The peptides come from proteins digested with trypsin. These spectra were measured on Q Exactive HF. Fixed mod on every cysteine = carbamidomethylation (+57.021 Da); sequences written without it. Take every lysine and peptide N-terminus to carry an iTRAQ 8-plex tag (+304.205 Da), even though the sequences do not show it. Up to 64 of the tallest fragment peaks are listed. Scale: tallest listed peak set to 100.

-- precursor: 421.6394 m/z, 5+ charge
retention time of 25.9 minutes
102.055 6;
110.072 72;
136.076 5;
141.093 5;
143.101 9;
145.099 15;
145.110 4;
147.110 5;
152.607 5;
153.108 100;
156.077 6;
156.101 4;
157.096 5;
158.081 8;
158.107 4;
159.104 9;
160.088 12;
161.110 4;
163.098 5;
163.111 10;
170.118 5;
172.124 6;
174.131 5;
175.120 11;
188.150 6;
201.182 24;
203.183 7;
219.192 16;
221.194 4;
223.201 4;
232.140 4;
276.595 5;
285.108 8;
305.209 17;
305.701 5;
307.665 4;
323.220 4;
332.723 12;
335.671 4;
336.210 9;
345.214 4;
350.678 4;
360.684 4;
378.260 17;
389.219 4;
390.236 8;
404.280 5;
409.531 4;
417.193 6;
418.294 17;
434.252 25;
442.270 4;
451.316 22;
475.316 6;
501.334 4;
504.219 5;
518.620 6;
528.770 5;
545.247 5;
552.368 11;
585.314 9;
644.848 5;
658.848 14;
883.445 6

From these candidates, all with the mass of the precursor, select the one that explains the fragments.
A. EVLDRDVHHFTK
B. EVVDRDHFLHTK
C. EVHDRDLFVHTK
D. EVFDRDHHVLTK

EVHDRDLFVHTK, option C.

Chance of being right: 99%
Ions assigned: E immonium at 102.055; H immonium at 110.072; intact tag at 305.209; y3-H2O++ at 336.210; y3++ at 345.214; b1 at 434.252; y1 at 451.316; b6++ at 528.770; y2 at 552.368; b7++ at 585.314; b8++ at 658.848